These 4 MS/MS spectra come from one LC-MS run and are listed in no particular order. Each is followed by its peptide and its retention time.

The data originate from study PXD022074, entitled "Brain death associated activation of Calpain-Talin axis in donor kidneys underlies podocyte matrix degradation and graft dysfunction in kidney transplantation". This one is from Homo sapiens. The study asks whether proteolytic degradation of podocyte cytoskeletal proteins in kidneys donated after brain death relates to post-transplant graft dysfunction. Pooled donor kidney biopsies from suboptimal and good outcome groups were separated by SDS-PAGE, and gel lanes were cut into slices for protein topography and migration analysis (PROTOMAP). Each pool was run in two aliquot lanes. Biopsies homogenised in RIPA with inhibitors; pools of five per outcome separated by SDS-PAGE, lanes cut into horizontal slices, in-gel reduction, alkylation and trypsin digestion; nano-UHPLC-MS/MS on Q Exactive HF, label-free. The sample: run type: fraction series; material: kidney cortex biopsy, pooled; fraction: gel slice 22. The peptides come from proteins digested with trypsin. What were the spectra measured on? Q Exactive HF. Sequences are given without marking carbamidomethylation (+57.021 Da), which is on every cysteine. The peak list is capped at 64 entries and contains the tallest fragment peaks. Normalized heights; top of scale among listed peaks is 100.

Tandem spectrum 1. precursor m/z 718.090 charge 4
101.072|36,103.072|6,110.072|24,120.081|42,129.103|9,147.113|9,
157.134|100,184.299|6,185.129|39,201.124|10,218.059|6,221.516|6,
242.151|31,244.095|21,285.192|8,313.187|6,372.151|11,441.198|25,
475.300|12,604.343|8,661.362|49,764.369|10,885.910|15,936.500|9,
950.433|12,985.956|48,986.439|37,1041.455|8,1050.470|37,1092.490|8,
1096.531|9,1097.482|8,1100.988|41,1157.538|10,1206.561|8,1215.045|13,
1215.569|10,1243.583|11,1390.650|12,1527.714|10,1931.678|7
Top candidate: ALGAQDLTEAEGWHFFCFQGEATRK
Assignment confidence: secure
Competing matches: -
Labelled peaks:
101.072|36 [immonium Q],103.072|6 [unknown],110.072|24 [immonium H],120.081|42 [immonium F],129.103|9 [y(1)-H2O+],147.113|9 [y(1)+],
157.134|100 [a(2)+],184.299|6 [unknown],185.129|39 [b(2)+],201.124|10 [unknown],218.059|6 [unknown],221.516|6 [unknown],
242.151|31 [b(3)+],244.095|21 [unknown],285.192|8 [a(4)+],313.187|6 [b(4)+],372.151|11 [internal-GAQD],441.198|25 [unknown],
475.300|12 [y(4)+],604.343|8 [y(5)+],661.362|49 [y(6)+],764.369|10 [y(12)++],885.910|15 [y(14)++],936.500|9 [y(8)+],
950.433|12 [y(15)++],985.956|48 [y(16)++],986.439|37 [unknown],1041.455|8 [y(17)-H2O++],1050.470|37 [y(17)++],1092.490|8 [y(18)-NH3++],
1096.531|9 [y(9)+],1097.482|8 [unknown],1100.988|41 [y(18)++],1157.538|10 [y(19)++],1206.561|8 [y(20)-NH3++],1215.045|13 [y(20)++],
1215.569|10 [unknown],1243.583|11 [y(10)+],1390.650|12 [y(11)+],1527.714|10 [y(12)+],1931.678|7 [unknown]
Retention time: 60.0 min

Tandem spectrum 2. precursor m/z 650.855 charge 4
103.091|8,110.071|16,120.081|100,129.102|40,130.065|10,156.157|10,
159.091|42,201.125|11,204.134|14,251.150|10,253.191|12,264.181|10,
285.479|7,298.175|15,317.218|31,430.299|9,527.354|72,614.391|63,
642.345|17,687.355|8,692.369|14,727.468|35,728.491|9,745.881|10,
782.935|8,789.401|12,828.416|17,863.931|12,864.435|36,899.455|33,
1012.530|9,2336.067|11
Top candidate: KVEGDIWALQKDVEDFLSPLLGK
Assignment confidence: secure
Competing matches: -
Labelled peaks:
103.091|8 [unknown],110.071|16 [unknown],120.081|100 [immonium F],129.102|40 [y(1)-H2O+],130.065|10 [unknown],156.157|10 [unknown],
159.091|42 [immonium W],201.125|11 [internal-LS],204.134|14 [y(2)+],251.150|10 [unknown],253.191|12 [unknown],264.181|10 [y(5)++],
285.479|7 [unknown],298.175|15 [internal-LSP],317.218|31 [y(3)+],430.299|9 [y(4)+],527.354|72 [y(5)+],614.391|63 [y(6)+],
642.345|17 [b(6)+],687.355|8 [unknown],692.369|14 [b(12)++],727.468|35 [y(7)+],728.491|9 [unknown],745.881|10 [unknown],
782.935|8 [unknown],789.401|12 [unknown],828.416|17 [b(7)+],863.931|12 [b(15)++],864.435|36 [unknown],899.455|33 [b(8)+],
1012.530|9 [b(9)+],2336.067|11 [unknown]
Retention time: 78.7 min

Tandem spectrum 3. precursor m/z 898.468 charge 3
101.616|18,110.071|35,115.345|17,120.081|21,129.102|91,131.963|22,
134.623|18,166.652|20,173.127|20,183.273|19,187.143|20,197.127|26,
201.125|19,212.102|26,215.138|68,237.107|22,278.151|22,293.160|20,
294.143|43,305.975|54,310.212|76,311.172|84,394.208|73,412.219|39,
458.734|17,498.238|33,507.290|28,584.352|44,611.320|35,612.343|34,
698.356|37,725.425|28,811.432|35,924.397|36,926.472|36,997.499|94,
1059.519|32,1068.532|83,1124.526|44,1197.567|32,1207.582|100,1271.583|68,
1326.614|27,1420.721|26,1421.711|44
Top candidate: LTLFHIEQGKTVEEAADLSLGYMK
Assignment confidence: secure
Competing matches: -
Labelled peaks:
101.616|18 [unknown],110.071|35 [immonium H],115.345|17 [unknown],120.081|21 [immonium F],129.102|91 [y(1)-H2O+],131.963|22 [unknown],
134.623|18 [unknown],166.652|20 [unknown],173.127|20 [unknown],183.273|19 [unknown],187.143|20 [a(2)+],197.127|26 [b(2)-H2O+],
201.125|19 [unknown],212.102|26 [unknown],215.138|68 [b(2)+],237.107|22 [unknown],278.151|22 [y(2)+],293.160|20 [unknown],
294.143|43 [unknown],305.975|54 [unknown],310.212|76 [b(3)-H2O+],311.172|84 [unknown],394.208|73 [unknown],412.219|39 [unknown],
458.734|17 [unknown],498.238|33 [y(4)+],507.290|28 [unknown],584.352|44 [a(5)+],611.320|35 [y(5)+],612.343|34 [b(5)+],
698.356|37 [y(6)+],725.425|28 [b(6)+],811.432|35 [y(7)+],924.397|36 [unknown],926.472|36 [y(8)+],997.499|94 [y(9)+],
1059.519|32 [unknown],1068.532|83 [y(10)+],1124.526|44 [unknown],1197.567|32 [y(11)+],1207.582|100 [unknown],1271.583|68 [unknown],
1326.614|27 [y(12)+],1420.721|26 [unknown],1421.711|44 [unknown]
Retention time: 65.7 min

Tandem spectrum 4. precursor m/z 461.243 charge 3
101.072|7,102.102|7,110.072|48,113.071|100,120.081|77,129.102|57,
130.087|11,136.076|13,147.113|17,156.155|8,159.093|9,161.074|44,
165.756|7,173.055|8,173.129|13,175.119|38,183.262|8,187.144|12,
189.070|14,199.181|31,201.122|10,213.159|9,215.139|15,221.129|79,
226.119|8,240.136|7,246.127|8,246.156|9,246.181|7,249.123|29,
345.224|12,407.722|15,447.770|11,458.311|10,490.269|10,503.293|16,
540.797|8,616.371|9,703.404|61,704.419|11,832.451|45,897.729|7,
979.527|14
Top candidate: GMITFESIEKAR
Assignment confidence: secure
Competing matches: -
Labelled peaks:
101.072|7 [unknown],102.102|7 [unknown],110.072|48 [unknown],113.071|100 [unknown],120.081|77 [immonium F],129.102|57 [unknown],
130.087|11 [unknown],136.076|13 [unknown],147.113|17 [unknown],156.155|8 [unknown],159.093|9 [unknown],161.074|44 [a(2)+],
165.756|7 [unknown],173.055|8 [unknown],173.129|13 [unknown],175.119|38 [y(1)+],183.262|8 [unknown],187.144|12 [unknown],
189.070|14 [b(2)+],199.181|31 [unknown],201.122|10 [unknown],213.159|9 [unknown],215.139|15 [unknown],221.129|79 [unknown],
226.119|8 [unknown],240.136|7 [unknown],246.127|8 [unknown],246.156|9 [y(2)+],246.181|7 [unknown],249.123|29 [unknown],
345.224|12 [unknown],407.722|15 [y(7)-H2O++],447.770|11 [unknown],458.311|10 [unknown],490.269|10 [y(8)++],503.293|16 [y(4)+],
540.797|8 [y(9)++],616.371|9 [y(5)+],703.404|61 [y(6)+],704.419|11 [unknown],832.451|45 [y(7)+],897.729|7 [unknown],
979.527|14 [y(8)+]
Retention time: 46.5 min